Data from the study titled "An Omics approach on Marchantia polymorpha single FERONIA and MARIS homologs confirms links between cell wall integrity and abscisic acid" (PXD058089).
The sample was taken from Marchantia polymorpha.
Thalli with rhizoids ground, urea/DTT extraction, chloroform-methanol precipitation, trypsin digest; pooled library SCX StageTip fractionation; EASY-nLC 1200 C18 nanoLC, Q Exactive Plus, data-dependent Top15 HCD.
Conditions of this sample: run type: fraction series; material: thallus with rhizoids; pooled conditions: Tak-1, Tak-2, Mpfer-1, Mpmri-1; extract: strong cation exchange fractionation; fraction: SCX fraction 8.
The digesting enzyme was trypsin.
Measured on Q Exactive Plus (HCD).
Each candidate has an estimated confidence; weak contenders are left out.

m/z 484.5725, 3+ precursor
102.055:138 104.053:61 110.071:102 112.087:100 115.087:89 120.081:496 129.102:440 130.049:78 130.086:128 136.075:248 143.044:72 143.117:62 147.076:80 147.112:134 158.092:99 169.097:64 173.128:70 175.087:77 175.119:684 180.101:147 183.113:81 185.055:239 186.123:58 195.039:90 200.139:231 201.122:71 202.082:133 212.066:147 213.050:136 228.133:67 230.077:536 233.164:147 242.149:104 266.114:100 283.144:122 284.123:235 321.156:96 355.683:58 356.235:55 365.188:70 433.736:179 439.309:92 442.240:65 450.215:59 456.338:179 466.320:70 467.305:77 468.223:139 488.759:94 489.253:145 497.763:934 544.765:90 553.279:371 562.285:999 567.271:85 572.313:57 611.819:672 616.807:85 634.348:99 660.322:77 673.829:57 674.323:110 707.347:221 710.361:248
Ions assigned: 175.119 is y1 +R | 710.361 is y5 | 355.683 is y5(2+) | 433.736 is y6(2+) +R | 497.763 is y7(2+) +Q | 562.285 is y8(2+) +E | 611.819 is y9(2+) +V | 230.077 is b2 +DN | 158.092 is y1-NH3 | 321.156 is y2-NH3 | 468.223 is y3-NH3 | 489.253 is y7-NH3(2+) | 553.279 is y8-H2O(2+) | 660.322 is y10-NH3(2+) | 212.066 is b2-H2O | 213.050 is b2-NH3 | 202.082 is a2 | 102.055 is imm(E) | 112.087 is imm(R-NH3) | 120.081 is imm(F) | 136.075 is imm(Y)
Rank 1: DNVEQRPQFYR
Reliability: confident
PTMs: none
Molecular formula: C63H94N20O20
Monoisotopic mass: 1450.6953 Da
Error: +0.2 ppm
Explained intensity: 58%
Backbone bonds with an ion: 6 of 10
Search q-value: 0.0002
Protein: PWI domain-containing protein (AXG93_4776s1050, A0A176VTI4)
Location: 442-452
Species: Marchantia polymorpha
Observed mass: 1450.696 Da
Order not fixed by the main ion series: D1-N2, P7-Y10